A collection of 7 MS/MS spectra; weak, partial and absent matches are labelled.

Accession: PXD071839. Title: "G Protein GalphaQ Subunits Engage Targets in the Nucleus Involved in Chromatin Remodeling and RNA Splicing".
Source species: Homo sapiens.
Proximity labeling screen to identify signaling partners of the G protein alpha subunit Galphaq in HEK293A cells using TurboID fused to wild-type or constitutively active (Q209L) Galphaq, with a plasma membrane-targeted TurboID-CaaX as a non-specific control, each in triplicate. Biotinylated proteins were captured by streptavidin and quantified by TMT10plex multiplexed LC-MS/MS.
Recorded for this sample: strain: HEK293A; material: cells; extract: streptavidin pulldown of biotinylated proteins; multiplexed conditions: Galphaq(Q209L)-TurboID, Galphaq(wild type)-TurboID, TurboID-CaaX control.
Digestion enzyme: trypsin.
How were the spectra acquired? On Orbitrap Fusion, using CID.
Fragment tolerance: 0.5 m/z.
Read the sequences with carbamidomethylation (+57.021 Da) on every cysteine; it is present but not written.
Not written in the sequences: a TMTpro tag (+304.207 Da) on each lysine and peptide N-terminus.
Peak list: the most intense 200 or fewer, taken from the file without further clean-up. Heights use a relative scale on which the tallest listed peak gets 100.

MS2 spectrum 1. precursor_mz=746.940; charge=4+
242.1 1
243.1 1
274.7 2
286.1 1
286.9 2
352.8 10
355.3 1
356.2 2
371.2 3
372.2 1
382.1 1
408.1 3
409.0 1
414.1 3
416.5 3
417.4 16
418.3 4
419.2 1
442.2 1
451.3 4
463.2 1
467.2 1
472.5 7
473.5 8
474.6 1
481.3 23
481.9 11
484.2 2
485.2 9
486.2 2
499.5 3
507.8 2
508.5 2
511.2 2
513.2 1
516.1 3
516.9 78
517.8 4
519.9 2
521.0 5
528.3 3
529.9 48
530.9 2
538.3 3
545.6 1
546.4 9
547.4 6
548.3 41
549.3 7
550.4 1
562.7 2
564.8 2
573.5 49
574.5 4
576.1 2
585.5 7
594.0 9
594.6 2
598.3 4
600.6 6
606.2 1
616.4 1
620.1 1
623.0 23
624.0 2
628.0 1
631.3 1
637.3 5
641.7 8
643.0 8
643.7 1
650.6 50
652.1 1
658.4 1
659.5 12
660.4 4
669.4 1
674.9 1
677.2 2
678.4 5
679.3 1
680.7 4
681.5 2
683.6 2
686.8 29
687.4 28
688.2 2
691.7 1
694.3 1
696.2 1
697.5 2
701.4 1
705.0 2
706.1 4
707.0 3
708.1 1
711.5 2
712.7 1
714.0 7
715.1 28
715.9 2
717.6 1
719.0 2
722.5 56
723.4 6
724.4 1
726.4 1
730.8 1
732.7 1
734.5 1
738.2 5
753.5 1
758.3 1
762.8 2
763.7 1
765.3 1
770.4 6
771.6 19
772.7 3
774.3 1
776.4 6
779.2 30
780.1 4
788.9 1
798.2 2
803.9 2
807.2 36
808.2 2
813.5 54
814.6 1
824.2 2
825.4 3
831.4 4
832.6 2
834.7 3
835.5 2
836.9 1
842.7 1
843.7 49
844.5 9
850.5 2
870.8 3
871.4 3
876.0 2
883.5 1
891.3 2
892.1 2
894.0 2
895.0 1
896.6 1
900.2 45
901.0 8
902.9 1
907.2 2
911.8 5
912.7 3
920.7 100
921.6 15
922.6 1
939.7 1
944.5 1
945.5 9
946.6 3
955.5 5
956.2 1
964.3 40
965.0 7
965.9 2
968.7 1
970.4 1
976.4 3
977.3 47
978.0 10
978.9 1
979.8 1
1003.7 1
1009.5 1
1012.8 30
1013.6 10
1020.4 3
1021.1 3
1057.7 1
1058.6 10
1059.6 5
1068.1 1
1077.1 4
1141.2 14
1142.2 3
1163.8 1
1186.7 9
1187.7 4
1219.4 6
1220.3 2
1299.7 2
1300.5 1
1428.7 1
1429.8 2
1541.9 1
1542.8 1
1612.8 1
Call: LQLN[Deamidated]GNLQLELAQVLAQERPK
Posterior probability: 0.90
Bonds covered: 18 of 20
From protein: Fatty acid synthase (FASN, P49327)
Protein positions: 1188-1208
Precursor neutral mass: 2983.731 Da
What each peak is:
352.8 → y3(2+)
417.4 → y4(2+)
451.3 → y1
473.5 → b6(2+)
481.3 → y5(2+)
516.9 → y6(2+)
529.9 → b7(2+)
546.4 → b2
548.3 → y2
549.3 → y2 13C
573.5 → y7(2+)
594.0 → b8(2+)
623.0 → y8(2+)
650.6 → b9(2+)
659.5 → b3
660.4 → b3 13C
686.8 → y9(2+)
715.1 → b10(2+)
722.5 → y10(2+)
771.6 → b11(2+)
779.2 → y11(2+)
807.2 → b12(2+)
813.5 → b5-H2O
814.6 → b5-H2O 13C
831.4 → b5
832.6 → b5 13C
843.7 → y12(2+)
900.2 → y13(2+)
920.7 → b14(2+)
945.5 → b6
946.6 → b6 13C
964.3 → y14(2+)
977.3 → b15(2+)
1012.8 → b16(2+)
1058.6 → b7
1059.6 → b7 13C
1141.2 → b18(2+)
1186.7 → b8
1187.7 → b8 13C
1299.7 → b9
1300.5 → b9 13C

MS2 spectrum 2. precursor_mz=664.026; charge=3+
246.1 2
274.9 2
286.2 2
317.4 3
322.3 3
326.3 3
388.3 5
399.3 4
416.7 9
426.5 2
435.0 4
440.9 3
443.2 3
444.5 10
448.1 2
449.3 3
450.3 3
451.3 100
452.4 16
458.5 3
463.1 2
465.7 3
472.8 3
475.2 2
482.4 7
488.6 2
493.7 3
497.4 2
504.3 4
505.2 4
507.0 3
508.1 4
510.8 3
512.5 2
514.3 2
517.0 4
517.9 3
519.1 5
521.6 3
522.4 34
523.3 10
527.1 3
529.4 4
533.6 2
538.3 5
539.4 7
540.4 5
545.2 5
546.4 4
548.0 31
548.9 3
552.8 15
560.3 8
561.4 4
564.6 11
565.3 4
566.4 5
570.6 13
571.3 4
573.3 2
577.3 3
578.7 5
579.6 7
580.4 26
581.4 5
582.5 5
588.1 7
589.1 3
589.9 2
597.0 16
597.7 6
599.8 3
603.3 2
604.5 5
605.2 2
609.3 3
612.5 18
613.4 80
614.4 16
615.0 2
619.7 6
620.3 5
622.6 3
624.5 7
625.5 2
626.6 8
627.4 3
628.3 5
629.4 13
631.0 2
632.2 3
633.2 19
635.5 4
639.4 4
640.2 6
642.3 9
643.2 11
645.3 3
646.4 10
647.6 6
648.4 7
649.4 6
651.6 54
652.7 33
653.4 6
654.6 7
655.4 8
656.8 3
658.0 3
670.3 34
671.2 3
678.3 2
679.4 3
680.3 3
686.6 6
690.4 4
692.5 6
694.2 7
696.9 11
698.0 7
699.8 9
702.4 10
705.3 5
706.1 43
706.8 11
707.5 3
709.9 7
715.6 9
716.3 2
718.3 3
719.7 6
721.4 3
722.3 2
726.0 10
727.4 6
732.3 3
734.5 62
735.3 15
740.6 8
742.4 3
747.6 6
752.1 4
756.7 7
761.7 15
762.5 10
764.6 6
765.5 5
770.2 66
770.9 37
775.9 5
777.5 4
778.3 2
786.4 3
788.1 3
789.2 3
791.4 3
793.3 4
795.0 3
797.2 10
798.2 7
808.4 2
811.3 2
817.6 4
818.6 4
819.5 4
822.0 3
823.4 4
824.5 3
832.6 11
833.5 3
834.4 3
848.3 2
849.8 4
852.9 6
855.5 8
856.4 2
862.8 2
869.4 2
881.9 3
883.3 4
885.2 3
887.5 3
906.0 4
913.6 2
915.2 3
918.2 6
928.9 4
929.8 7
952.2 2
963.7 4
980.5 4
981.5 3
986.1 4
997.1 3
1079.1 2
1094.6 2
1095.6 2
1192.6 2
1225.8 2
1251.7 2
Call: AM[Oxidation]TDLQNMLEAK picked at isotope +1
Posterior probability: 0.80
Precursor neutral mass: 1989.056 Da (M+1 peak)
What each peak is:
451.3 → y1
452.4 → y1 13C
522.4 → y2
548.0 → b7(2+)
560.3 → y7-H2O(2+)
613.4 → b8(2+)
624.5 → b3
625.5 → b3 13C
651.6 → y3
670.3 → b9(2+)
764.6 → y4
770.2 → b11(2+)
980.5 → b6
981.5 → b6 13C
1094.6 → b7

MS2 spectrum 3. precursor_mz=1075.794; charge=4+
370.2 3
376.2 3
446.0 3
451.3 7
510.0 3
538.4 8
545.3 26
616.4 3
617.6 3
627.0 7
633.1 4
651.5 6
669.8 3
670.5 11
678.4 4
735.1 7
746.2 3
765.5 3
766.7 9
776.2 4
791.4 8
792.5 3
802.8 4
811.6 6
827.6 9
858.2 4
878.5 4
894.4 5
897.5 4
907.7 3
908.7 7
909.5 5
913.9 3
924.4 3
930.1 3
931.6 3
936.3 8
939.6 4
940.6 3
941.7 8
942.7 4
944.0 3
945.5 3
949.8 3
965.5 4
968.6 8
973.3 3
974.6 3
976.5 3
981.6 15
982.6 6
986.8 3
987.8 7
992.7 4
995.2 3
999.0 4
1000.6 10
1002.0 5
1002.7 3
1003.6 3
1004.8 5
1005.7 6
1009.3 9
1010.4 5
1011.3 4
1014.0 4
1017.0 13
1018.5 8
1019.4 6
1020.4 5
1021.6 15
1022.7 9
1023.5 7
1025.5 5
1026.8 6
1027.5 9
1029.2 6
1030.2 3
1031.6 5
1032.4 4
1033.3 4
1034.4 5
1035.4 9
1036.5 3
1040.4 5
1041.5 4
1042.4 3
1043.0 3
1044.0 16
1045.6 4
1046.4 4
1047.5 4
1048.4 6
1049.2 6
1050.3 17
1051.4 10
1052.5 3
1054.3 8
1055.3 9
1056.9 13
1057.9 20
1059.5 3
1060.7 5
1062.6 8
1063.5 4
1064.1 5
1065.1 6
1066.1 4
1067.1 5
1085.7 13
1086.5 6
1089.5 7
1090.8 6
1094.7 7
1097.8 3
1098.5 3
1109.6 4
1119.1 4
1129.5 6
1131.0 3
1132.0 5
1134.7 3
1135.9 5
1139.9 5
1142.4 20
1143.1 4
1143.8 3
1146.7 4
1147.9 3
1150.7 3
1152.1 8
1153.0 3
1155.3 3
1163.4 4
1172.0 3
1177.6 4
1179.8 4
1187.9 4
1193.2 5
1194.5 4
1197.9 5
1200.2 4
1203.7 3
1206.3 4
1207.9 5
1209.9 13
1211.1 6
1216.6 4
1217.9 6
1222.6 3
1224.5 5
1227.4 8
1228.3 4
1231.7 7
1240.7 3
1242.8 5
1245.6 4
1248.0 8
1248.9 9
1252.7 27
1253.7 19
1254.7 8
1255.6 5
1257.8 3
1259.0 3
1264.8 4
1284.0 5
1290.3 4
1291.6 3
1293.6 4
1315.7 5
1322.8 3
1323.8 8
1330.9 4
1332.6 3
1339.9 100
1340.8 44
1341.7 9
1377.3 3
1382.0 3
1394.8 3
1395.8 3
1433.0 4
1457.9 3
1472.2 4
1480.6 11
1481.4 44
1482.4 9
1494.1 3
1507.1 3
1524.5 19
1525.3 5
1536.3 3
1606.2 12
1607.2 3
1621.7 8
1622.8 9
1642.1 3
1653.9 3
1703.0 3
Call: ASGAGGAGGQAYSPGQPQGLLGPQAYGQGFGGGQAQDLSK picked at isotope +1
Posterior probability: 0.25
Not ruled out: ASGAGGAGGQAYSPGQPQ[Deamidated]GLLGPQAYGQGFGGGQAQDLSK, probability 0.15; ASGAGGAGGQAYSPGQ[Deamidated]PQGLLGPQAYGQGFGGGQAQDLSK, probability 0.15; ASGAGGAGGQAYSPGQPQGLLGPQAYGQGFGGGQ[Deamidated]AQDLSK, probability 0.10
Precursor neutral mass: 4299.147 Da (M+1 peak)
What each peak is under the best match:
670.5 → b13(2+)
766.7 → y4
827.6 → y14(2+)
1009.3 → b20(2+)
1142.4 → y20(2+)
1207.9 → y9
1252.7 → b12
1253.7 → b12 13C
1264.8 → y10
1339.9 → y24(2+) or b13
1524.5 → y28(2+)
1606.2 → y29(2+)

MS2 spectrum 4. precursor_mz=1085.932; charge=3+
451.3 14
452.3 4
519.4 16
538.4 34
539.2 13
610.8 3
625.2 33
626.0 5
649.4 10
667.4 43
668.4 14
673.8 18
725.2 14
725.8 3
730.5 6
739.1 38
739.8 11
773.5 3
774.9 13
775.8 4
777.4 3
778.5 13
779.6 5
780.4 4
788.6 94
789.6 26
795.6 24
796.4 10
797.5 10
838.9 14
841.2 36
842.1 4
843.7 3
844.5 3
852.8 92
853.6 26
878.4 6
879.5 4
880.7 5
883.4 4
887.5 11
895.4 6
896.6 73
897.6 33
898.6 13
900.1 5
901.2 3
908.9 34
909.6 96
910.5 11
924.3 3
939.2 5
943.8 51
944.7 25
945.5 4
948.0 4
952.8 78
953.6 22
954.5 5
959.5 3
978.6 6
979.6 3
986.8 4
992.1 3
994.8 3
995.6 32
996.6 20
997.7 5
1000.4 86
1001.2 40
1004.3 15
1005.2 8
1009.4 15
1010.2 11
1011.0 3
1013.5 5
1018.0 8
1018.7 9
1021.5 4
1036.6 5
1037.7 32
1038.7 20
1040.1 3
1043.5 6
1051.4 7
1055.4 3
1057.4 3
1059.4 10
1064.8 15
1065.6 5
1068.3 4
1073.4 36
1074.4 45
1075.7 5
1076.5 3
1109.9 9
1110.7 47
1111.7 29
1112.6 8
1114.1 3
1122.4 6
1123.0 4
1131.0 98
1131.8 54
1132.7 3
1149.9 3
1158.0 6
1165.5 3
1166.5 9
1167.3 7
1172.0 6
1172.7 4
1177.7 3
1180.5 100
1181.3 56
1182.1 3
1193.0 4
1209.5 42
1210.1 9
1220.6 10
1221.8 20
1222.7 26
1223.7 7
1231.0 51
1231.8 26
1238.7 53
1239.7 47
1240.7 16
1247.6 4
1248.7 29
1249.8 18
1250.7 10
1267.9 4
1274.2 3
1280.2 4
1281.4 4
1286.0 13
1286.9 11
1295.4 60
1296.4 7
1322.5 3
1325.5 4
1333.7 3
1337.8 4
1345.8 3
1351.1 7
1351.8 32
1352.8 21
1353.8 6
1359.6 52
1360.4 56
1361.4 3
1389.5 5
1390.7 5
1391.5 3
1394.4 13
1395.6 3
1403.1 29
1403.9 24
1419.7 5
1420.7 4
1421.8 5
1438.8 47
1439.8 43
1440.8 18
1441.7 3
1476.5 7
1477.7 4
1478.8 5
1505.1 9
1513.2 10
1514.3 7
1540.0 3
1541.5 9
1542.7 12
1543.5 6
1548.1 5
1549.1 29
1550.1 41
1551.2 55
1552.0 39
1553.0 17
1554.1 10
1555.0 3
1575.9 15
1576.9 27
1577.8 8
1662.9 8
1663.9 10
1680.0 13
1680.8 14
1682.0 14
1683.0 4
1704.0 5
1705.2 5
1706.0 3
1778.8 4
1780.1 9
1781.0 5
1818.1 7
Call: GNKEPN[Deamidated]PMVQLSIQDVTQESK
Posterior probability: 0.55
Not ruled out: GNKEPNPMVQ[Deamidated]LSIQDVTQESK, probability 0.30; GNKEPNPMVQLSIQ[Deamidated]DVTQESK, probability 0.05
From protein: Extended synaptotagmin-1 (ESYT1, Q9BSJ8)
Protein positions: 495-515
Precursor neutral mass: 3254.774 Da
What each peak is under the best match:
451.3 → y1
452.3 → y1 13C
519.4 → b4(2+)
538.4 → y2
539.2 → y2 13C
649.4 → y3-H2O
667.4 → y3
668.4 → y3 13C
778.5 → y4-NH3
779.6 → y4-NH3 13C
795.6 → y4
796.4 → y4 13C
896.6 → y5
897.6 → y5 13C
909.6 → b11(2+)
978.6 → y6-NH3
979.6 → y6-NH3 13C
995.6 → y6
996.6 → y6 13C
1004.3 → y15(2+)
1037.7 → b4
1038.7 → b4 13C
1064.8 → b14-H2O(2+)
1073.4 → b14(2+)
1110.7 → y7
1111.7 → y7 13C
1131.0 → b15(2+)
1180.5 → b16(2+)
1231.0 → b17(2+)
1238.7 → y8
1239.7 → y8 13C
1295.4 → b18(2+)
1351.8 → y9
1352.8 → y9 13C
1359.6 → b19(2+)
1394.4 → b20-H2O(2+)
1438.8 → y10
1439.8 → y10 13C
1576.9 → b9
1577.8 → b9 13C
1680.0 → y12
1680.8 → y12 13C
1818.1 → b11

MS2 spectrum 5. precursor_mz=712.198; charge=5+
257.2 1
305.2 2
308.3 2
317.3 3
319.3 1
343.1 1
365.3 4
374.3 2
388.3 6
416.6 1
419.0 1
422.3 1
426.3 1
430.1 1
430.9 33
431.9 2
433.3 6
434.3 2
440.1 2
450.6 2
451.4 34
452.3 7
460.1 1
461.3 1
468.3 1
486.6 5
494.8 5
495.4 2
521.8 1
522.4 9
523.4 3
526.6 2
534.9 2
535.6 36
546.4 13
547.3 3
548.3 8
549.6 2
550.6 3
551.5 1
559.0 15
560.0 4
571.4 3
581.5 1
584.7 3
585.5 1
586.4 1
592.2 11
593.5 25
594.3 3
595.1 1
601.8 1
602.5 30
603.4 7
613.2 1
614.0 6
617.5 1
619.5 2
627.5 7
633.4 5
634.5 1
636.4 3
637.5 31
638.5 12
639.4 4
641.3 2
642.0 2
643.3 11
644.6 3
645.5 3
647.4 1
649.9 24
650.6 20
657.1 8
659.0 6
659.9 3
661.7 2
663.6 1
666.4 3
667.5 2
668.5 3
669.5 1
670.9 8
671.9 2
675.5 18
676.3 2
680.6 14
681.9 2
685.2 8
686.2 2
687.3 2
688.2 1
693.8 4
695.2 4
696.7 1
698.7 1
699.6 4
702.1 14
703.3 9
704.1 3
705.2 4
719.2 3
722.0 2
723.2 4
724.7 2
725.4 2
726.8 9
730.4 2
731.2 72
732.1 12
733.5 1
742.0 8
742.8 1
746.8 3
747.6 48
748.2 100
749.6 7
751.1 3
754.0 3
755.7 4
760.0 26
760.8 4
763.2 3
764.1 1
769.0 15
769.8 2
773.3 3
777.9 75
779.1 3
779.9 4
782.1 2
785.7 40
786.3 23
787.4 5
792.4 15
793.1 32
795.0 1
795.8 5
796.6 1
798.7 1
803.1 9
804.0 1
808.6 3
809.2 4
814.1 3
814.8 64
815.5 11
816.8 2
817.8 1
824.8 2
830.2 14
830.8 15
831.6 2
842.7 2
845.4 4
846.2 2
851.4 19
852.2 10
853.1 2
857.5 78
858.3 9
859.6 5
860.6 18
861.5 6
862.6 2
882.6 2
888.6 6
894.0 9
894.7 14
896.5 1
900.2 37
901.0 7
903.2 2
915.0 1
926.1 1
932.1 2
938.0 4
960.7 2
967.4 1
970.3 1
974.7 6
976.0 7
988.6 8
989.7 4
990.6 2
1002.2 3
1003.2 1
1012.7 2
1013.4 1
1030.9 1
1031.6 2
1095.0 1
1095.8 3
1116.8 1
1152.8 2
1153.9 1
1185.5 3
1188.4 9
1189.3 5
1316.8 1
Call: QISNLQQSISDAEQRGEN[Deamidated]ALKDAK
Posterior probability: 0.45
Not ruled out: QISNLQQSISDAEQRGENALKDAK picked at isotope +1, probability 0.35; QISNLQQSISDAEQ[Deamidated]RGENALKDAK, probability 0.05
From protein: Keratin, type II cytoskeletal 1 (KRT1, P04264)
Protein positions: 418-441
Precursor neutral mass: 3555.954 Da
What each peak is under the best match:
430.9 → b5(2+)
451.4 → y1
452.3 → y1 13C
522.4 → y2
523.4 → y2 13C
535.6 → y4(2+)
546.4 → b2
547.3 → b2 13C
559.0 → b7(2+)
592.2 → y5(2+)
602.5 → b8(2+)
633.4 → b3
634.5 → b3 13C
637.5 → y3
638.5 → y3 13C
657.1 → y12(3+)
680.6 → y13(3+)
685.2 → y7(2+)
747.6 → b4
777.9 → y9(2+)
785.7 → y16(3+)
814.8 → y17(3+)
857.5 → y18(3+)
860.6 → b5
861.5 → b5 13C
900.2 → y19(3+)
988.6 → b6
989.7 → b6 13C
1188.4 → b19(2+)

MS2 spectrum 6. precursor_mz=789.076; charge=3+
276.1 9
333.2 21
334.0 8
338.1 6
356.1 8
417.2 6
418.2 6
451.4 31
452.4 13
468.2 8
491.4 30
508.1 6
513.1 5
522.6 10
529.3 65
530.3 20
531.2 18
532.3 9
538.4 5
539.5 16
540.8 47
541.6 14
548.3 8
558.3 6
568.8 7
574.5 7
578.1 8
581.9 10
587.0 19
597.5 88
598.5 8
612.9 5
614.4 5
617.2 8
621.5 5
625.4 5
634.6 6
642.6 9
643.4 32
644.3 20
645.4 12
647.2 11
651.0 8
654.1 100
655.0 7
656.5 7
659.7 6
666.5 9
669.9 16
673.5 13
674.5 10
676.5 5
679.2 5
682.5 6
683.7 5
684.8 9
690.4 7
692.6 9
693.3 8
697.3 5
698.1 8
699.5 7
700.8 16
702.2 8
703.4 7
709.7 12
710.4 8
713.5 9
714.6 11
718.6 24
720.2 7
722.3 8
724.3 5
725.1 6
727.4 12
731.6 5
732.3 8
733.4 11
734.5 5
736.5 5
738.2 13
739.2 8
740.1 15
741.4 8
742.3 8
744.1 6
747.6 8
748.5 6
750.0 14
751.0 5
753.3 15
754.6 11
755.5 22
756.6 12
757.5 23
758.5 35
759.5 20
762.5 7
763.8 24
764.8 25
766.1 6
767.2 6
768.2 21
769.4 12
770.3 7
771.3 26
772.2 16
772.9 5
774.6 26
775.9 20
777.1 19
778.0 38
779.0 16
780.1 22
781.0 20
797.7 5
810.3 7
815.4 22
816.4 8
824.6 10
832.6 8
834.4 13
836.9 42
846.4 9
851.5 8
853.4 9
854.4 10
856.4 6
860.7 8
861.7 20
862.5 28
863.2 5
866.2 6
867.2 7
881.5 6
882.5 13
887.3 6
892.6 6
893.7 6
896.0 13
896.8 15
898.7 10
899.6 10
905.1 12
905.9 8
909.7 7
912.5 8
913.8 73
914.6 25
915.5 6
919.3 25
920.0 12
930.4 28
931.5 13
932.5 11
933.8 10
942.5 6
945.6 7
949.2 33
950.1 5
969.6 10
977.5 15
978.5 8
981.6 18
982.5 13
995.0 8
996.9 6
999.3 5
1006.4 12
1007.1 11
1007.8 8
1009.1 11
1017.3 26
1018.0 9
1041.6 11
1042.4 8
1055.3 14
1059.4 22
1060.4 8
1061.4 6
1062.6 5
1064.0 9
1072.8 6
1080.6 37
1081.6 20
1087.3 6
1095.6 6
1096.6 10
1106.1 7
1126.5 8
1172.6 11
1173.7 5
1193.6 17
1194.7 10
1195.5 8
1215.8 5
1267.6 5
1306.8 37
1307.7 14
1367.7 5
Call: FDSNNVVLIEDN[Deamidated]GNPVGTR
Posterior probability: 0.75
Not ruled out: FDSNNVVLIEDNGN[Deamidated]PVGTR, probability 0.25
From protein: Large ribosomal subunit protein uL14m (MRPL14, Q6P1L8)
Protein positions: 100-118
Precursor neutral mass: 2364.206 Da
What each peak is under the best match:
276.1 → y2
333.2 → y3
529.3 → y5
540.8 → b7(2+)
587.0 → y11(2+)
597.5 → b8(2+)
625.4 → y6-H2O
643.4 → y6
654.1 → b9(2+)
718.6 → b10(2+)
775.9 → b11(2+)
815.4 → y8
816.4 → y8 13C
856.4 → y16(2+)
882.5 → b5
930.4 → y9
931.5 → y9 13C
981.6 → b6
982.5 → b6 13C
1017.3 → b16(2+)
1059.4 → y10
1060.4 → y10 13C
1080.6 → b7
1081.6 → b7 13C
1172.6 → y11
1173.7 → y11 13C
1193.6 → b8
1194.7 → b8 13C
1306.8 → b9
1307.7 → b9 13C

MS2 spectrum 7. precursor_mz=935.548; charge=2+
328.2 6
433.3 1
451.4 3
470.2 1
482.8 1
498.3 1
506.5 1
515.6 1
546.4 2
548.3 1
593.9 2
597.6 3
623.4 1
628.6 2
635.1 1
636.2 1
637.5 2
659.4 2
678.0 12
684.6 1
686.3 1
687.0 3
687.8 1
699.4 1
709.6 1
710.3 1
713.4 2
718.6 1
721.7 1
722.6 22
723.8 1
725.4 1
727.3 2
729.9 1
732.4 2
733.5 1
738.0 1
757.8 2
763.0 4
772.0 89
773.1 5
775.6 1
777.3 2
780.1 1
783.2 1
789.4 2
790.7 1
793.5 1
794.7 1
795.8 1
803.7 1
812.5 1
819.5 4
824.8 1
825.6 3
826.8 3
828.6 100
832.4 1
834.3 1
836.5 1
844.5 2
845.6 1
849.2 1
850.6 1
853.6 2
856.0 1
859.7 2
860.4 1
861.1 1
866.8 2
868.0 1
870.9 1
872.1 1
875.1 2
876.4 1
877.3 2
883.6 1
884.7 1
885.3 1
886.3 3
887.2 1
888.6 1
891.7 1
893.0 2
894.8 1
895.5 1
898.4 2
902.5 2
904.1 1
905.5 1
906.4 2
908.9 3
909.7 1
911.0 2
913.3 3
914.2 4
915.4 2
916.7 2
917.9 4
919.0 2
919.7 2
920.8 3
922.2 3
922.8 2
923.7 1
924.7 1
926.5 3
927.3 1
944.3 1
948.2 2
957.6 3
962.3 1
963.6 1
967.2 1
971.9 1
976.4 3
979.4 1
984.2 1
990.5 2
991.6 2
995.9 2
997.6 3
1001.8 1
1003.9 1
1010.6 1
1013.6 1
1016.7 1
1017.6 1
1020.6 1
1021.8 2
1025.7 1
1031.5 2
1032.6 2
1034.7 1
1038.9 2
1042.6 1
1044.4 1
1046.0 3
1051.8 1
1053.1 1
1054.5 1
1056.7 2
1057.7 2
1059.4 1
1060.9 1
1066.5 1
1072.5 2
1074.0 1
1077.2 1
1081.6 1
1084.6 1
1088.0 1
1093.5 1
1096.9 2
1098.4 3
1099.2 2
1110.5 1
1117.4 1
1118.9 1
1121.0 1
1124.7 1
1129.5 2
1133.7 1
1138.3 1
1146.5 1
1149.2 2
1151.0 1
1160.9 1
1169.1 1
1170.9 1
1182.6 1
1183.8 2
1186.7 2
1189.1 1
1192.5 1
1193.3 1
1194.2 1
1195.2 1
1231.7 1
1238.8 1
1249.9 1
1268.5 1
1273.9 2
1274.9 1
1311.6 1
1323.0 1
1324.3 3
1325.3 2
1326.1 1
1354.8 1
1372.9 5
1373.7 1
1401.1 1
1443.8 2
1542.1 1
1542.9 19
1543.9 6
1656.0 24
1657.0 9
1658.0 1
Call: QILGQLDGGSVAVLPV
Posterior probability: 0.90
Bonds covered: 9 of 15
From protein: Bifunctional ligase/repressor BirA (birA, P06709)
Protein positions: 71-86
Precursor neutral mass: 1869.081 Da
What each peak is:
328.2 → y3
546.4 → b2
659.4 → b3
957.6 → b6
1072.5 → b7
1186.7 → b9
1273.9 → b10
1274.9 → b10 13C
1372.9 → b11
1373.7 → b11 13C
1542.9 → b13
1543.9 → b13 13C
1656.0 → b14
1657.0 → b14 13C